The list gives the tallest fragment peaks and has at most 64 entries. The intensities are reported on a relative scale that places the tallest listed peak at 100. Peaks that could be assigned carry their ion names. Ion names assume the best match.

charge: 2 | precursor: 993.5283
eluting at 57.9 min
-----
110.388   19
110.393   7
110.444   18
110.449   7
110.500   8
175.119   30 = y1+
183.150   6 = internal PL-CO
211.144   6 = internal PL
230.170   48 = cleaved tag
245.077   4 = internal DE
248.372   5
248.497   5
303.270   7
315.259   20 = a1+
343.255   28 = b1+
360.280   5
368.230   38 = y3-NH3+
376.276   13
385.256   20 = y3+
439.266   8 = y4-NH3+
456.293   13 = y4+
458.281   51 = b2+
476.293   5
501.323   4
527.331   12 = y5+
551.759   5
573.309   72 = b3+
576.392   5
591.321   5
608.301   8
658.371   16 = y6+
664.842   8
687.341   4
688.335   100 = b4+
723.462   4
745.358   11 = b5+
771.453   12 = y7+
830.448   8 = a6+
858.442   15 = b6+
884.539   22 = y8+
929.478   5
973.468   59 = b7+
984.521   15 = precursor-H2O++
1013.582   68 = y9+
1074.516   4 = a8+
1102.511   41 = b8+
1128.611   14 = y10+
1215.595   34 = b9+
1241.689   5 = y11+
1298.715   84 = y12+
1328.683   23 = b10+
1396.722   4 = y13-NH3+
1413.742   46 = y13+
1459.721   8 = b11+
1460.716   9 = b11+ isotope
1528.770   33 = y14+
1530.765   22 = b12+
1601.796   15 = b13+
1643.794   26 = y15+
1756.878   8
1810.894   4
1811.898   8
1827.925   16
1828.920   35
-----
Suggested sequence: (tmt)-LDDDGLDEIIMAAPLR (prob. 99%)
PTMs: a TMT 6/10/11-plex tag on the N-terminus
Calculated mass: 1985.0342 Da
Backbone bonds with an ion: 14 of 15
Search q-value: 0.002
Termini: one end was not made by the enzyme
Residues whose order the peaks leave open: P14-L15

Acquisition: Species sampled: Mus musculus. The sample: strain: NOD; fraction: HiRIEF fraction 01. enzyme=trypsin. Run on Q Exactive HF, fragmented with HCD.